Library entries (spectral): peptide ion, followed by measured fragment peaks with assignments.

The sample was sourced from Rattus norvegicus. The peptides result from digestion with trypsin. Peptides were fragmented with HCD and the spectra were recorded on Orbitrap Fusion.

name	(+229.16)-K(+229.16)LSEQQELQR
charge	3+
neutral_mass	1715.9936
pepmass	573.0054
158.092, 11 y1-NH3
175.119, 54 y1
188.160, 6
230.170, 59 tag ion
240.098, 7 internal EQ-H2O
247.197, 6
248.181, 14
258.108, 6 internal EQ
268.141, 7
269.125, 9
273.213, 7
280.220, 28
286.151, 14 y2-NH3
294.218, 22 b1++
303.178, 9 y2
336.763, 24
345.198, 19
350.760, 15 b2++
376.277, 6
380.279, 14
382.209, 5
394.276, 24 b3++
416.262, 28 y3
429.305, 6
430.302, 5
432.312, 5
433.310, 6
444.801, 31
458.798, 48 b4++
467.311, 13
508.830, 25
522.827, 61 b5++
531.341, 27
545.305, 11 y4
567.002, 11 parent-H2O+++
567.332, 22 parent-NH3+++
586.857, 79 b6++
587.430, 7 b1
628.868, 10
635.350, 9
637.381, 29
642.865, 15 b7-NH3++
650.878, 6
651.378, 100 b7++
673.364, 14 y5
686.381, 17
707.920, 18 b8++
744.424, 13
771.432, 13
772.936, 13
779.943, 77
781.946, 70
784.396, 7 y6-NH3
801.422, 21 y6
916.589, 6 b4
930.465, 13 y7
1017.497, 29 y8
1044.648, 8 b5
1130.581, 30 y9
1400.749, 21
1402.750, 17
1404.752, 8
1406.770, 13
1408.764, 16
//
Match confidence: 0.99

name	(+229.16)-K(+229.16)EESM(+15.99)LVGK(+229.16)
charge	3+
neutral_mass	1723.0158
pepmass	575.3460
188.159, 3
230.170, 36 tag ion
248.181, 5
275.171, 3
280.220, 4
301.243, 3
329.239, 3
344.742, 7
358.739, 9 b2++
362.206, 3
376.276, 16 y1
380.260, 11
390.201, 4
409.263, 10
423.260, 14 b3++
431.774, 3
433.297, 26 y2
452.779, 16
466.776, 17 b4++
477.279, 3
490.792, 4
494.297, 12
504.788, 4 y7++
508.295, 20
530.654, 11
532.365, 16 y3
537.832, 7
540.294, 8 b5++
548.010, 5
550.840, 12
553.678, 7
554.013, 100 parent-CH4SO+++
559.332, 19
564.837, 16
570.337, 6
582.838, 3
600.373, 3
614.371, 8
645.449, 8 y4
651.312, 3
668.338, 4
675.350, 7
702.471, 4
715.934, 5
717.398, 12
728.486, 4 y5-CH4SO
742.944, 3
744.447, 3
748.402, 3
751.454, 23
751.953, 28
783.922, 10
815.518, 5 y6-CH4SO
932.544, 3 b4
944.558, 3 y7-CH4SO
1015.581, 4 b5-CH4SO
1073.605, 3 y8-CH4SO
1128.663, 5 b6-CH4SO
1343.771, 4
1345.768, 4
1349.789, 3
1351.781, 3
1408.706, 3
1410.704, 3
//
Match confidence: 0.99